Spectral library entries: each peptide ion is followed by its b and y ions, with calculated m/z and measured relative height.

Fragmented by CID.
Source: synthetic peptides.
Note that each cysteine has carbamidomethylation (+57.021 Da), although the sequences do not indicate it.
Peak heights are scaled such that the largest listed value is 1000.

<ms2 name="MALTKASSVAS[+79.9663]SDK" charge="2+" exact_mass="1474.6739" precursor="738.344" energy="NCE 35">
<mzs>262.140 316.169 349.172 352.194 387.157 417.217 430.673 445.244 466.192 480.763 516.170 545.312 564.262 580.763 587.207 607.778 616.349 637.305 665.291 672.824 686.276 703.381 773.308 790.413 860.340 889.481 931.377 960.518 1059.472 1127.517 1160.520 1273.604 1329.576 1344.641</mzs>
<intensities>20 110 100 20 110 220 40 40 10 60 100 160 120 80 160 150 1000 290 90 210 230 470 140 30 230 280 310 90 90 40 120 70 80 30</intensities>
<ion>"y2" "b3" "y3" "b7++" "y7++" "b4" "y8++" "b9++" "y9++" "b10++" "y4" "b5" "b11++" "y11++" "y5" "b12++" "b6" "y12++" "b13++" "y13++" "y6" "b7" "y7" "b8" "y8" "b9" "y9" "b10" "y10" "b11" "y11" "y12" "b13" "y13"</ion>
</ms2>

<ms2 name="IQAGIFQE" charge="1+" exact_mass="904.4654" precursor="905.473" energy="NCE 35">
<mzs>276.119 370.208 423.187 483.293 536.271 593.293 630.361 664.330 758.420 792.389</mzs>
<intensities>70 90 220 380 40 120 450 1000 640 40</intensities>
<ion>"y2" "b4" "y3" "b5" "y4" "y5" "b6" "y6" "b7" "y7"</ion>
</ms2>

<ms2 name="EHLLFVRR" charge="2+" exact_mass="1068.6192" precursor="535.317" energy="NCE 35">
<mzs>175.119 267.109 331.220 370.211 380.193 402.266 430.288 448.261 470.796 493.277 577.357 640.345 690.441 739.414 803.525 895.515</mzs>
<intensities>100 80 20 20 120 40 20 30 1000 50 40 10 70 20 50 190</intensities>
<ion>"y1" "b2" "y2" "b6++" "b3" "y6++" "y3" "b7++" "y7++" "b4" "y4" "b5" "y5" "b6" "y6" "b7"</ion>
</ms2>

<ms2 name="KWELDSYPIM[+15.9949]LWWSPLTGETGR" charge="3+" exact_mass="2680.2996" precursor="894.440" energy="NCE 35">
<mzs>333.188 415.722 444.224 459.238 461.719 462.231 519.252 552.278 557.308 620.300 640.305 645.317 672.335 696.847 701.859 733.384 759.367 775.377 789.887 830.437 831.919 880.445 882.926 917.469 922.430 926.442 961.977 974.969 1005.493 1031.511 1063.007 1082.035 1103.548 1110.545 1119.549 1132.567 1175.067 1225.590 1254.101 1277.110 1279.603 1289.627 1392.687 1402.711 1578.766 1764.845 1851.877</mzs>
<intensities>20 60 20 30 10 20 110 50 20 120 70 60 40 140 40 70 130 130 510 720 290 200 300 1000 200 420 30 10 20 90 50 130 660 50 20 60 60 50 20 10 50 100 100 30 60 20 30</intensities>
<ion>"y3" "y8++" "b3" "y9++" "b7++" "y4" "y5" "y10++" "b4" "y6" "b10++" "y11++" "b5" "b11++" "y12++" "y7" "b6" "y13++" "b12++" "y8" "y14++" "y15++" "b13++" "y9" "b7" "b14++" "y16++" "b15++" "y17++" "b16++" "y18++" "b17++" "y10" "b18++" "y19++" "b9" "b19++" "b20++" "b21++" "y21++" "b10" "y11" "b11" "y12" "b12" "b13" "b14"</ion>
</ms2>

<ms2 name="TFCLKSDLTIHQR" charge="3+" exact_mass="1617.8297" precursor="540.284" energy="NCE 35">
<mzs>220.622 249.123 277.164 303.178 327.688 384.230 409.154 440.236 483.242 485.259 522.238 533.766 549.307 553.320 590.308 605.849 650.333 654.368 658.837 685.864 759.398 767.452 852.392 965.476 969.511 1066.524 1179.608</mzs>
<intensities>310 80 70 90 50 260 70 330 50 100 830 60 70 140 30 130 20 120 50 1000 40 40 170 40 20 30 40</intensities>
<ion>"y3++" "b2" "y4++" "y2" "y5++" "y6++" "b3" "y3" "b8++" "y8++" "b4" "b9++" "y9++" "y4" "b10++" "y10++" "b5" "y5" "b11++" "y11++" "y12++" "y6" "b7" "b8" "y8" "b9" "b10"</ion>
</ms2>

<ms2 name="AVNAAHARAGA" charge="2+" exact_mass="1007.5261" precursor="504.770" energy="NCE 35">
<mzs>171.113 218.114 282.648 285.156 291.659 318.167 327.178 356.193 362.696 374.215 396.217 419.718 427.230 431.736 445.252 460.246 469.252 564.289 582.311 635.326 653.348 724.385 791.427 838.428 862.464</mzs>
<intensities>40 10 30 160 10 10 60 120 80 40 120 1000 90 20 290 590 340 140 590 20 460 220 30 200 10</intensities>
<ion>"b2" "y3" "b6++" "b3" "y6++" "b7++" "y7++" "b4" "y8++" "y4" "b8++" "y9++" "b5" "b9++" "y5" "b10++" "y10++" "b6" "y6" "b7" "y7" "y8" "b8" "y9" "b9"</ion>
</ms2>

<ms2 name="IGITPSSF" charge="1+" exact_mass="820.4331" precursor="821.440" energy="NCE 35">
<mzs>253.118 340.150 385.245 437.203 569.329 656.361 708.356</mzs>
<intensities>20 20 30 1000 90 290 20</intensities>
<ion>"y2" "y3" "b4" "y4" "b6" "b7" "y7"</ion>
</ms2>

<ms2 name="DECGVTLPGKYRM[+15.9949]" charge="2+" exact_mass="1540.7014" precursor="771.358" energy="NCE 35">
<mzs>245.077 384.197 405.107 462.129 485.218 529.253 540.797 561.197 569.308 610.784 613.313 649.323 662.245 670.334 688.835 713.844 775.329 880.471 981.519 1057.498 1080.587 1137.609</mzs>
<intensities>29 29 88 206 206 59 29 177 118 29 59 706 177 147 353 559 29 412 1000 29 59 147</intensities>
<ion>"b2" "y6++" "b3" "b4" "y3" "b10++" "y9++" "b5" "y10++" "b11++" "y4" "y11++" "b6" "y5" "b12++" "y12++" "b7" "y7" "y8" "b10" "y9" "y10"</ion>
</ms2>

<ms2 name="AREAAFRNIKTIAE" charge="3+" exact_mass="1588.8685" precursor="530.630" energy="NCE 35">
<mzs>219.098 228.146 332.182 357.188 401.720 428.225 433.229 458.741 472.780 499.262 515.283 561.324 579.331 617.351 629.854 646.331 674.408 681.872 686.396 721.915 788.451 802.432</mzs>
<intensities>110 10 10 20 60 20 60 110 1000 30 120 20 330 50 70 20 20 70 320 420 10 10</intensities>
<ion>"y2" "b2" "y3" "b3" "b7++" "b4" "y4" "b8++" "y8++" "b5" "b9++" "y5" "b10++" "y11++" "b11++" "b6" "y6" "y12++" "b12++" "b13++" "y7" "b7"</ion>
</ms2>

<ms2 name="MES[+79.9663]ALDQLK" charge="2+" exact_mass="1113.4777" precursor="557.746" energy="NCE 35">
<mzs>252.145 260.197 261.090 344.205 388.255 427.705 428.089 492.226 499.126 503.282 612.210 616.366 687.404 727.237 854.402 855.295 968.379 983.445</mzs>
<intensities>20 160 660 10 260 130 200 200 360 850 100 490 320 200 1000 420 100 100</intensities>
<ion>"y4++" "y2" "b2" "y6++" "y3" "y7++" "b3" "y8++" "b4" "y4" "b5" "y5" "y6" "b6" "y7" "b7" "b8" "y8"</ion>
</ms2>

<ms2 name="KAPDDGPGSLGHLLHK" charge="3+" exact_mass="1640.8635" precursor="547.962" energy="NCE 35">
<mzs>200.139 284.172 324.203 352.714 397.256 409.256 412.219 413.190 469.733 510.340 527.246 529.809 558.320 566.773 615.833 623.315 647.399 673.347 679.857 681.320 704.420 721.873 748.386 757.392 817.504 825.374 995.479 1115.632</mzs>
<intensities>40 20 10 20 20 10 30 10 20 50 90 30 160 40 110 50 30 30 70 10 90 1000 380 570 20 20 10 20</intensities>
<ion>"b2" "y2" "y5++" "y6++" "y3" "y7++" "b4" "b9++" "b10++" "y4" "b5" "y10++" "y11++" "b12++" "y12++" "b13++" "y5" "y13++" "b14++" "b7" "y6" "y14++" "b15++" "y15++" "y7" "b9" "b11" "y11"</ion>
</ms2>